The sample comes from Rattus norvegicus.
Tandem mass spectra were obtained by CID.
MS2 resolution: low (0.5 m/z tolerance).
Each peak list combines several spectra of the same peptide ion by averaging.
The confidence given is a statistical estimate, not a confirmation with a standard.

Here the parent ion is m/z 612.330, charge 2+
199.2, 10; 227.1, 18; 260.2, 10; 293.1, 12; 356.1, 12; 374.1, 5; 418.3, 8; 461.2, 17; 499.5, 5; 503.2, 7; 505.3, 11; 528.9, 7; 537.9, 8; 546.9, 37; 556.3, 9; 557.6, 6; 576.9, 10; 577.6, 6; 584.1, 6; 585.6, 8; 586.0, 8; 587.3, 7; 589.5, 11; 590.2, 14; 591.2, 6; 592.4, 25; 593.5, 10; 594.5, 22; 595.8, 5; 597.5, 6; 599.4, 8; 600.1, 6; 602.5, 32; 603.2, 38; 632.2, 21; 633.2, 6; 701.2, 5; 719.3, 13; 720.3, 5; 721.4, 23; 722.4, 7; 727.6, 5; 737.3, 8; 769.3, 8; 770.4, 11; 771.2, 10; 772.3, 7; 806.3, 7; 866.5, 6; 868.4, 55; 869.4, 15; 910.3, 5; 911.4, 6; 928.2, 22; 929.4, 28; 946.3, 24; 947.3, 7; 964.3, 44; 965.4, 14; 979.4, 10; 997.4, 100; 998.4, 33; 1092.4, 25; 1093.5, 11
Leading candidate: LLEFESSSAKL
Match probability: 0.99
PTMs: none | Monoisotopic mass: 1222.6445 Da | Matched intensity: 64% | Bonds covered: 8 of 10 | Protein: Peroxisomal 2,4-dienoyl-CoA reductase [(3E)-enoyl-CoA-producing] (Decr2, Q9Z2M4) | Position in protein: 282-292 | Species: Rattus norvegicus
Peak assignments:
199.2, 10 a2; 227.1, 18 b2; 260.2, 10 y2; 293.1, 12 unassigned; 356.1, 12 b3; 374.1, 5 unassigned; 418.3, 8 y4; 461.2, 17 unassigned; 499.5, 5 unassigned; 503.2, 7 b4; 505.3, 11 y5; 528.9, 7 unassigned; 537.9, 8 unassigned; 546.9, 37 b10++ or y10-H2O++; 556.3, 9 unassigned; 557.6, 6 unassigned; 576.9, 10 unassigned; 577.6, 6 unassigned; 584.1, 6 unassigned; 585.6, 8 unassigned; 586.0, 8 unassigned; 587.3, 7 unassigned; 589.5, 11 unassigned; 590.2, 14 unassigned; 591.2, 6 unassigned; 592.4, 25 y6; 593.5, 10 y6 iso1; 594.5, 22 unassigned; 595.8, 5 unassigned; 597.5, 6 unassigned; 599.4, 8 unassigned; 600.1, 6 unassigned; 602.5, 32 unassigned; 603.2, 38 p-H2O++; 632.2, 21 b5; 633.2, 6 b5 iso1; 701.2, 5 b6-H2O; 719.3, 13 b6; 720.3, 5 b6 iso1; 721.4, 23 y7; 722.4, 7 y7 iso1; 727.6, 5 unassigned; 737.3, 8 unassigned; 769.3, 8 unassigned; 770.4, 11 unassigned; 771.2, 10 unassigned; 772.3, 7 unassigned; 806.3, 7 b7; 866.5, 6 unassigned; 868.4, 55 y8; 869.4, 15 y8 iso1; 910.3, 5 unassigned; 911.4, 6 unassigned; 928.2, 22 unassigned; 929.4, 28 unassigned; 946.3, 24 b9-H2O; 947.3, 7 b9-H2O iso1; 964.3, 44 b9; 965.4, 14 b9 iso1; 979.4, 10 y9-H2O; 997.4, 100 y9; 998.4, 33 y9 iso1; 1092.4, 25 b10; 1093.5, 11 b10 iso1